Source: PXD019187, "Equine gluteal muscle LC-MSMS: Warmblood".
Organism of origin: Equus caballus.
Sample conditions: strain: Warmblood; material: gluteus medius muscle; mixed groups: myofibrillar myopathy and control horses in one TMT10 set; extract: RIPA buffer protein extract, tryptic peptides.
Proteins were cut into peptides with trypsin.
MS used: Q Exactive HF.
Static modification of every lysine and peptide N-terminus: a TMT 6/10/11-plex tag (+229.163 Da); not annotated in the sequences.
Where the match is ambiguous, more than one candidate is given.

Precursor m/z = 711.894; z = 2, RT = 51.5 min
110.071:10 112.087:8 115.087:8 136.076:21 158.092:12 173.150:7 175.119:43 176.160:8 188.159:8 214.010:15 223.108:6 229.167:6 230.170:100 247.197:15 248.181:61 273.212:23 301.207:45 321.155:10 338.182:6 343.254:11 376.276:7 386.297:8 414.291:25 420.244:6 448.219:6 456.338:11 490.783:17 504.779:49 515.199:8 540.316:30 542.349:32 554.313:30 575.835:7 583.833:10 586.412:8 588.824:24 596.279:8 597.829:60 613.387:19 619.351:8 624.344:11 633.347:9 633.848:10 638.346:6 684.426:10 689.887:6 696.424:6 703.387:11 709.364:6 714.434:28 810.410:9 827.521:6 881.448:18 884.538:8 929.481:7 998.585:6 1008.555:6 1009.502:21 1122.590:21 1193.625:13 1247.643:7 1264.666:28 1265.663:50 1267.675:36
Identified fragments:
- whole tag, 230.17
- b1, 301.21
- y1, 175.12
- b3, 542.35
- b5, 714.43
- b2, 414.29
- a1, 273.21
- Y immonium, 136.08
- y9, 1009.50
- y10, 1122.59
- b4, 613.39
- y8, 881.45
- y1-NH3, 158.09
- precursor-NH3²⁺, 703.39
- y2-NH3, 321.16
- y7, 810.41
- R-NH3 immonium, 112.09
- b7, 884.54
- y5, 596.28
- a2, 386.30
- b6, 827.52
- y2, 338.18
- y6, 709.36
- b5-H2O, 696.42
- b8, 998.59
Match: ALQATIGNSYR
Estimated confidence: almost certain, 99%
Modified residues: only the fixed ones
Monoisotopic mass: 1421.7830 Da
Cleavages seen: 10 of 10
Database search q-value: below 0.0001
From protein: Lysosome-associated membrane glycoprotein 1 (LAMP1, A0A9L0TAL9)
Location: 347-357
Species: Equus caballus
Residues the ladder does not order: none